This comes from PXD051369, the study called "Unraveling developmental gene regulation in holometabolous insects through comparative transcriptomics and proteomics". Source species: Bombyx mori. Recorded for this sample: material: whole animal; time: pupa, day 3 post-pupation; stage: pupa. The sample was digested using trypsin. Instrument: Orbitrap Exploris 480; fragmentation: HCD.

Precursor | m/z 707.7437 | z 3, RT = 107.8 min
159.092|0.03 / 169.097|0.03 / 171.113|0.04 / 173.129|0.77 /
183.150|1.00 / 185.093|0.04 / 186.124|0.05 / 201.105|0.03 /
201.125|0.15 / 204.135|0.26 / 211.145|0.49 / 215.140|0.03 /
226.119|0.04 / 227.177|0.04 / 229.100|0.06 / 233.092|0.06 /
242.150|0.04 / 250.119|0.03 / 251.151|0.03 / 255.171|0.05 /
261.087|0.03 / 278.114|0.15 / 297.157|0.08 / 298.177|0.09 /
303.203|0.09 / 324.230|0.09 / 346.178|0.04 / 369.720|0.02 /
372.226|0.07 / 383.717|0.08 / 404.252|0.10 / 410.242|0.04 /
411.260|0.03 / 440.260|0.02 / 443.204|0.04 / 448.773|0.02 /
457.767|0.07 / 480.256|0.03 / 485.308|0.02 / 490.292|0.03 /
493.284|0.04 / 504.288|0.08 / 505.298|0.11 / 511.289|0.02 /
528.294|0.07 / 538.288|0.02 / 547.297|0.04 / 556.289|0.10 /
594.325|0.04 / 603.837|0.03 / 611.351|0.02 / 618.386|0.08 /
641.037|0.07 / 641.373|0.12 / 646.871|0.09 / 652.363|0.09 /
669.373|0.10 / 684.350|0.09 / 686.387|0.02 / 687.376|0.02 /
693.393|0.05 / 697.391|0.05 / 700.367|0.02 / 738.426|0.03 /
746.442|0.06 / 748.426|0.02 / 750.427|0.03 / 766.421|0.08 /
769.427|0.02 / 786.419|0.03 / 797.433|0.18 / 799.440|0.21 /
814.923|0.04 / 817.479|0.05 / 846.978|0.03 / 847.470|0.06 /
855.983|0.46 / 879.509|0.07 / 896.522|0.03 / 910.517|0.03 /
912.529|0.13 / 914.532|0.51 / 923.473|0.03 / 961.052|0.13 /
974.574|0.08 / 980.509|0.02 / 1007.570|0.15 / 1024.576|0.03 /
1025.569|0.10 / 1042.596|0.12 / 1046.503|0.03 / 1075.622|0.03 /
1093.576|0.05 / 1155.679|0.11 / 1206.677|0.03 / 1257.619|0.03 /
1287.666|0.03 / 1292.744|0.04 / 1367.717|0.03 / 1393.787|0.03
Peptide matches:
1. SLPILGFTHLQPAQLTTVGK (confidence 0.99)
Chemical formula: C98H161N25O27
Theoretical neutral mass: 2120.1994 Da
Share of listed intensity explained: 70%
Bonds covered: 16 of 19
Measured neutral mass: 2120.209 Da
Fragment matches: int. PA (169.097); int. LG (171.113); a2 (173.129); int. LP-CO (183.150); y2-H2O (186.124); b2 (201.125); y2 (204.135); int. LP (211.145); int. LT (215.140); int. QP (226.119); int. IL (227.177); int. LQ (242.150); int. HL (251.151); int. QPA (297.157); b3 (298.177); y3 (303.203); int. LPI (324.230); y4 (404.252); int. LQPA (410.242); b4 (411.260); int. GFTH (443.204); y9(2+) (457.767); int. THLQ (480.256); y5 (505.298); int. PAQLT (511.289); y6 (618.386); y18(3+) (641.037); y18(3+) 13C (641.373); y12(2+) (646.871); y13(2+) (697.391); y7 (746.442); y15(2+) (799.440); y8 (817.479); y16-H2O(2+) (846.978); y16-NH3(2+) (847.470); y16(2+) (855.983); y9-H2O (896.522); y17(2+) (912.529); y9 (914.532); y18(2+) (961.052); y10-H2O (1024.576); y10-NH3 (1025.569); y10 (1042.596); y11 (1155.679); y12 (1292.744); y13 (1393.787)
Probably co-isolated: YNITPMISLYHWDLPQK (3+), giving b2 (278.114); y3 (372.226); y4 (485.308); y6 (786.419); y7 (923.473)